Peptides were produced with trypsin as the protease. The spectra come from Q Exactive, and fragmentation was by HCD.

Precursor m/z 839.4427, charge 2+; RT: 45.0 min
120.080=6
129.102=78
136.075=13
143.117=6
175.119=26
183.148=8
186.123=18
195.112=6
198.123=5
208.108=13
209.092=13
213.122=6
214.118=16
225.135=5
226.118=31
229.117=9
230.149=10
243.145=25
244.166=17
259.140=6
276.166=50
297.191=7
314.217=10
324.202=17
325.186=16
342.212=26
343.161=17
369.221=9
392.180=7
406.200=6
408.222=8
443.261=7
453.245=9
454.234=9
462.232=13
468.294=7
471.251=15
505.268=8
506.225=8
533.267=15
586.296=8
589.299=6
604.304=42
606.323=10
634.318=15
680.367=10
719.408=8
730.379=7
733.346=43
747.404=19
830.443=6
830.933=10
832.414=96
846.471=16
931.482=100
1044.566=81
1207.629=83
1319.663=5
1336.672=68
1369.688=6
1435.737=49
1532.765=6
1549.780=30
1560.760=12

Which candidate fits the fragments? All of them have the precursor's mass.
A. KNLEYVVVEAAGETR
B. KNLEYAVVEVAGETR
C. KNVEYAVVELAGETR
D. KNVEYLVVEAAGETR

Choice D, KNVEYLVVEAAGETR.

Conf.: confident
Peak assignments: imm(Y) at 136.075 | y_1 at 175.119 | NV-CO internal at 186.123 | NV internal at 214.118 | b_2-H2O at 225.135 | b_2-NH3 at 226.118 | VE internal at 229.117 | b_2 at 243.145 | y_2-NH3 at 259.140 | y_2 at 276.166 | a_3 at 314.217 | b_3-H2O at 324.202 | b_3-NH3 at 325.186 | b_3 at 342.212 | NVE internal at 343.161 | VEY internal at 392.180 | EYL internal at 406.200 | a_4 at 443.261 | b_4-H2O at 453.245 | b_4-NH3 at 454.234 | y_4 at 462.232 | b_4 at 471.251 | VEYL internal at 505.268 | NVEY internal at 506.225 | y_5 at 533.267 | y_6-H2O at 586.296 | y_6 at 604.304 | a_5 at 606.323 | b_5 at 634.318 | a_6 at 719.408 | b_6-NH3 at 730.379 | y_7 at 733.346 | b_6 at 747.404 | p-H2O++ at 830.443 | p-NH3++ at 830.933 | y_8 at 832.414 | b_7 at 846.471 | y_9 at 931.482 | y_10 at 1044.566 | y_11 at 1207.629 | y_12 at 1336.672 | y_13 at 1435.737 | y_14-NH3 at 1532.765 | y_14 at 1549.780